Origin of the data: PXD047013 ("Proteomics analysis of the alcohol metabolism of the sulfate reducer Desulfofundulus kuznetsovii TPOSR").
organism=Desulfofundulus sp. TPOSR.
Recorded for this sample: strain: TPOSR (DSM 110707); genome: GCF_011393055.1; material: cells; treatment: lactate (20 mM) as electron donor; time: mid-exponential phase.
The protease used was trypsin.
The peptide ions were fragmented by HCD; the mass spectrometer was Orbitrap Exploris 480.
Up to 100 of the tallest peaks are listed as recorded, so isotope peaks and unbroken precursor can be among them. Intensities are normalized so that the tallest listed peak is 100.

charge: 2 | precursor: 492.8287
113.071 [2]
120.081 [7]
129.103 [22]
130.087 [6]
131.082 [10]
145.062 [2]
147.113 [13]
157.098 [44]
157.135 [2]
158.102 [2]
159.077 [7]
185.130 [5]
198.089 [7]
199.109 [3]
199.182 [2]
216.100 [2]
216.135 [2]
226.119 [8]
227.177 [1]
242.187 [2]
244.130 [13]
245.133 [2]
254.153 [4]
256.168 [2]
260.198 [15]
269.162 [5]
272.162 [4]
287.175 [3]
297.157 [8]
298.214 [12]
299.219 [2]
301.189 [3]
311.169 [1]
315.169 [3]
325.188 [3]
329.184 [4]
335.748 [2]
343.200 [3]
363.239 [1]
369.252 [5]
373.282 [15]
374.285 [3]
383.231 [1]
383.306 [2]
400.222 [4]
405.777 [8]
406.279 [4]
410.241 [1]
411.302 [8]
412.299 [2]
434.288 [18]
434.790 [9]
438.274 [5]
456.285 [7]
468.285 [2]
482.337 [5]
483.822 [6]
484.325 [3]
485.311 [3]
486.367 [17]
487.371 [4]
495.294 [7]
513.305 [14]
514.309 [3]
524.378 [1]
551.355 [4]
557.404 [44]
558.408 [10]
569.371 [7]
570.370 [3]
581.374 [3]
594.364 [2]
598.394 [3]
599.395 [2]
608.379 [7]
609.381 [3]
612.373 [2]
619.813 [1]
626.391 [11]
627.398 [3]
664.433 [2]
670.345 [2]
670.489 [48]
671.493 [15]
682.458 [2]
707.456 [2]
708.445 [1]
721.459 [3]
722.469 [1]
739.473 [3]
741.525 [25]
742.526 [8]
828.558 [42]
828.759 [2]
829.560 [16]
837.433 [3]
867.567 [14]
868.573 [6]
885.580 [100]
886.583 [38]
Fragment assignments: 147.113 y1 | 260.198 y2 | 373.282 y3 | 486.367 y4 | 557.404 y5 | 670.489 y6 | 335.748 y6^2+ | 741.525 y7 | 828.558 y8 | 885.580 y9 | 157.098 b2 | 244.130 b3 | 315.169 b4 | 612.373 b7 | 130.087 y1-NH3 | 242.187 y2-H2O | 405.777 y8-H2O^2+ | 867.567 y9-H2O | 434.288 y9-H2O^2+ | 226.119 b3-H2O | 297.157 b4-H2O | 410.241 b5-H2O | 594.364 b7-H2O | 129.103 a2 | 216.135 a3 | 287.175 a4 | 483.822 p-H2O^2+ | 131.082 int. SA-CO | 145.062 int. GS | 157.135 int. AL-CO | 159.077 int. SA | 185.130 int. AL | 198.089 int. GSA-H2O | 199.182 int. LL-CO | 216.100 int. GSA | 227.177 int. LL | 254.153 int. SAL-H2O | 256.168 int. ALA | 272.162 int. SAL | 298.214 int. LAL | 329.184 int. GSAL | 343.200 int. SALA | 369.252 int. ALAL | 158.102 b2 M+1 | 245.133 b3 M+1 | 299.219 int. LAL M+1 | 374.285 y3 M+1 | 406.279 y8-H2O^2+ M+1 | 434.790 y9-H2O^2+ M+1 | 484.325 p-H2O^2+ M+1 | 487.371 y4 M+1 | 558.408 y5 M+1 | 671.493 y6 M+1 | 742.526 y7 M+1 | 829.560 y8 M+1 | 868.573 y9-H2O M+1 | 886.583 y9 M+1
Candidate sequences:
- VGSALALLLK, 99%
Elemental formula: C46H85N11O12
Mass error: +5.0 ppm
Explained intensity: 81%
Bond coverage: 9 of 9
From protein: DUF2520 domain-containing protein (GFC01_13660, A0A6N7ITA1)
Position in protein: 14-23
Precursor neutral mass: 983.643 Da